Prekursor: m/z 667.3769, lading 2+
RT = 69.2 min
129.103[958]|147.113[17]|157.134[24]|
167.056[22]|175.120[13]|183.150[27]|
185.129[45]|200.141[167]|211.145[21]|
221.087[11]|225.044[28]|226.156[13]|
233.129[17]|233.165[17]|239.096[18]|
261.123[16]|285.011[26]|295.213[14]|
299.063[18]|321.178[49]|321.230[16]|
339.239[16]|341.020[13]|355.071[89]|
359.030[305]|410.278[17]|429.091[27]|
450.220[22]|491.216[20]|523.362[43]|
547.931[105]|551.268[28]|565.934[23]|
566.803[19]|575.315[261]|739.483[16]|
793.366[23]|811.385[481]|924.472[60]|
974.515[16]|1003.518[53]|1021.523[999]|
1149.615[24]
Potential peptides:
1) LAKPLPYTESSK (confident)
Matched intensity: 81%; Protein's organism: Homo sapiens; Order taken from the database: L1-A2, P6-Y7
Peak labels: y1 +K 147.113; y3 +SS 321.178; y4 +E 450.220; y5 +T 551.268; y7 +PY 811.385; y8 +L 924.472; y9 +P 1021.523; y10 +K 1149.615; y10^2 575.315; b2 +LA 185.129; b4 +KP 410.278; b5 +L 523.362; y1-H2O 129.103; y9-H2O 1003.518; y10-NH3^2 566.803; b3-H2O 295.213; a2 157.134; PL-CO internal 183.150; AK internal 200.141; PL internal 211.145; KP internal 226.156; PY-CO internal 233.129; PY internal 261.123; KPL internal 339.239; PYTE internal 491.216

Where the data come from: The analysed material came from Homo sapiens. Digestion was done with trypsin. Frag. method: HCD.